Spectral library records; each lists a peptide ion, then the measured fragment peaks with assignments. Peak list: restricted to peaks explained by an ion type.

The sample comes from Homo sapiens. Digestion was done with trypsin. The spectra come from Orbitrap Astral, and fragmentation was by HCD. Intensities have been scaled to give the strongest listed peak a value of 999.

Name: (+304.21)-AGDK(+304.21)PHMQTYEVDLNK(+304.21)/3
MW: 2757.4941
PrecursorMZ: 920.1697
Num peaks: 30
110.072 97 Imm-H
305.215 306 cleaved tag
376.250 163 b1
451.319 296 y1
490.808 124 b4++
548.298 527 b3
565.362 395 y2
607.861 231 b6++
673.375 361 b7++
678.448 646 y3
737.406 114 b8++
737.904 151 b8++ M+1
779.425 127 b9-NH3++
782.446 99 internal DK(+304.21)PH
787.939 242 b9++
793.471 999 y4
869.478 149 b10++
880.945 158 y12-H2O++
892.541 98 y5
893.550 99 y5 M+1
914.175 167 precursor-H2O+++
933.979 137 b11++
980.606 202 b4
983.533 162 b12++
1032.033 93 b13-H2O++
1041.030 174 b13++
1145.590 169 b15-H2O++
1183.618 178 y15-NH3++
1285.698 267 y8
1544.792 158 y10
Certainty: confident, 99%

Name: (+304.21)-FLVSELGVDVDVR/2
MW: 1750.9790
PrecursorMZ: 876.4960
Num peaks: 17
120.081 91 Imm-F
158.091 94 y1-NH3
175.119 200 y1
257.160 117 y2-NH3
274.187 999 y2
305.214 90 cleaved tag
424.290 144 a1
452.284 166 b1
488.281 175 y4
537.372 39 a2
565.366 145 b2
664.433 63 b3
751.461 67 b4
880.511 163 b5
993.598 48 b6
1071.533 187 y10-NH3
1088.562 40 y10
Certainty: confident, 99%

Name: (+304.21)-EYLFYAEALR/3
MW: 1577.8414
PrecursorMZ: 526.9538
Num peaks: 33
112.086 115 Imm-R-NH3
120.081 954 Imm-F
136.075 999 Imm-Y
157.132 37 internal AL-CO
158.093 27 y1-NH3
173.092 27 internal AE-CO
175.119 225 y1
185.127 79 internal AL
201.088 69 internal AE
207.113 120 internal YA-CO
235.107 90 internal YA
271.176 51 y2-NH3
272.123 69 internal AEA
283.144 36 internal FY-CO
288.201 115 y2
305.215 77 cleaved tag
311.138 34 internal FY
342.212 154 y3-NH3
359.240 219 y3
364.148 66 internal YAE
434.256 545 b1
488.282 288 y4
559.318 414 y5
569.327 62 a2
597.319 603 b2
682.408 115 a3
710.401 891 b3
722.383 539 y6
829.476 30 a4
857.473 288 b4
869.451 173 y7
982.531 85 y8
1020.529 86 b5
Certainty: confident, 99%

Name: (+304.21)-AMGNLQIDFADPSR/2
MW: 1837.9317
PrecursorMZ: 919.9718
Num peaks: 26
112.086 17 Imm-R-NH3
120.081 36 Imm-F
158.092 57 y1-NH3
175.118 153 y1
228.134 29 internal NL
242.149 26 internal LQ
245.123 34 y2-NH3
285.154 41 internal GNL
305.214 23 cleaved tag
341.193 48 y3-H2O
342.175 60 y3-NH3
348.258 39 a1
359.202 999 y3
376.250 117 b1
457.202 32 y4-NH3
507.295 32 b2
564.319 21 b3
661.324 20 b4-NH3
678.359 88 b4
692.333 183 y6
763.446 17 a5
790.340 26 y7-NH3
791.436 23 b5
1275.651 16 y11
1463.720 13 y13
1480.742 39 b11
Certainty: confident, 99%

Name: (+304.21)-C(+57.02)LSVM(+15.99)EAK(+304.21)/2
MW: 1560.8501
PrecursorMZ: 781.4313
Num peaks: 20
305.214 221 cleaved tag
437.252 162 a1
451.319 348 y1
465.243 457 b1
522.359 259 y2
578.330 347 b2
633.390 106 y3-H2O
651.396 565 y3
665.363 608 b3
734.440 586 y4-CH4SO
736.434 725 a4
746.421 183 b4-H2O
749.430 999 precursor-CH4SO++
764.430 458 b4
833.503 248 y5-CH4SO
847.467 99 b5-CH4SO
920.534 339 y6-CH4SO
1040.501 187 b6
1047.549 106 b7-CH4SO
1111.539 105 b7
Certainty: confident, 99%